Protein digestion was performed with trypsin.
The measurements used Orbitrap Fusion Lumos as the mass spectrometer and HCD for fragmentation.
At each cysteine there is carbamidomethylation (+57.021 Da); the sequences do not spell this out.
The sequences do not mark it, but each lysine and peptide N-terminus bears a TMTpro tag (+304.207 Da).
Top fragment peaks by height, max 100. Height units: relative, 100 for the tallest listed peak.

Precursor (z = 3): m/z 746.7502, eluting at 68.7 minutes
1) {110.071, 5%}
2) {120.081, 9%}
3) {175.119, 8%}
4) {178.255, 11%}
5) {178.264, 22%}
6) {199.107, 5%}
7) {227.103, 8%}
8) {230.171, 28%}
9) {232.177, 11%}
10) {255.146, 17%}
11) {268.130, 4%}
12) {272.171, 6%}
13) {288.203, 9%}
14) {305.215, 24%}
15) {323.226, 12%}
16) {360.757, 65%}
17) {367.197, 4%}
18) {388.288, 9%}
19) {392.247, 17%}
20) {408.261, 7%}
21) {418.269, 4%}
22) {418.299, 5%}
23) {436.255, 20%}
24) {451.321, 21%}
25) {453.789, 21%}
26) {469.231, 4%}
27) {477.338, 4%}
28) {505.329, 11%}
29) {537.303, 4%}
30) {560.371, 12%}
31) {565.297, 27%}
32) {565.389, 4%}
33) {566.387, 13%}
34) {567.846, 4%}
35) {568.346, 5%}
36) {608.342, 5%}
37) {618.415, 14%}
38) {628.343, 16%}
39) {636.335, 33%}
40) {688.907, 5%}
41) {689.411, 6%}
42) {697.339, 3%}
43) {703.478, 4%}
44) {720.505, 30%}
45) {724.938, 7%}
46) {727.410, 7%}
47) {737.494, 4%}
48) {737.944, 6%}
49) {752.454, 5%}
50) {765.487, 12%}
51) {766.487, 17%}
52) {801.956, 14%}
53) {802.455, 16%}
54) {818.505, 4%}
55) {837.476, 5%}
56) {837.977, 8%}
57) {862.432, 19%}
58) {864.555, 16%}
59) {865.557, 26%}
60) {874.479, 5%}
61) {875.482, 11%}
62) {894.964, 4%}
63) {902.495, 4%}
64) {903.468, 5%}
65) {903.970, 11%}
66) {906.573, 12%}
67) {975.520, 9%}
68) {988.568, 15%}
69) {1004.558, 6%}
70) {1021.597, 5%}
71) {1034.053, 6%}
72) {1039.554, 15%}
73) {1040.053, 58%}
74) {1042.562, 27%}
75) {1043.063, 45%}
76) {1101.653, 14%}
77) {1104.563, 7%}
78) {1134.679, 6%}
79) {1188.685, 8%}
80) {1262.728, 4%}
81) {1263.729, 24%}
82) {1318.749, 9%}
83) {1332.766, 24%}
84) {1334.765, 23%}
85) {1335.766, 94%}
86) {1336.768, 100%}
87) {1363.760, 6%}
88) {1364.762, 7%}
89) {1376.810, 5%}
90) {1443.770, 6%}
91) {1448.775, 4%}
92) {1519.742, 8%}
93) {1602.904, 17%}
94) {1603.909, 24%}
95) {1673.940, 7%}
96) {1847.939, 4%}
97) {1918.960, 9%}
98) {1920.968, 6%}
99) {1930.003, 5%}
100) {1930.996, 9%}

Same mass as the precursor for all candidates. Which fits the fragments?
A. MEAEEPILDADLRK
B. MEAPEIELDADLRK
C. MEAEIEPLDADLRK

MEAPEIELDADLRK (B).

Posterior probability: 99%
Assigned peaks:
451.321 → y1 +K
720.505 → y3 +LR
360.757 → y3^2+
418.269 → y4^2+ +D
906.573 → y5 +A
453.789 → y5^2+
1021.597 → y6 +D
1134.679 → y7 +L
567.846 → y7^2+
1263.729 → y8 +E
1376.810 → y9 +I
688.907 → y9^2+
1602.904 → y11 +PE
801.956 → y11^2+
1673.940 → y12 +A
837.476 → y12^2+
436.255 → b1 +M
565.297 → b2 +E
636.335 → b3 +A
862.432 → b5 +PE
975.520 → b6 +I
1104.563 → b7 +E
703.478 → y3-NH3
818.505 → y4-NH3
408.261 → a1
537.303 → a2
608.342 → a3
469.231 → int PEIE
697.339 → int PEIELD
305.215 → tag ion
568.346 → y7^2+ M+1
689.411 → y9^2+ M+1
802.455 → y11^2+ M+1
837.977 → y12^2+ M+1
1603.909 → y11 M+1
Probable second peptide in the scan: SILFVPTSAPR, 2+, precursor 746.45. Ions: y1 175.119, y2 272.171, b2 505.329, b3 618.415, y6 628.343, y7 727.410, b4 765.487, b5 864.555, y8 874.479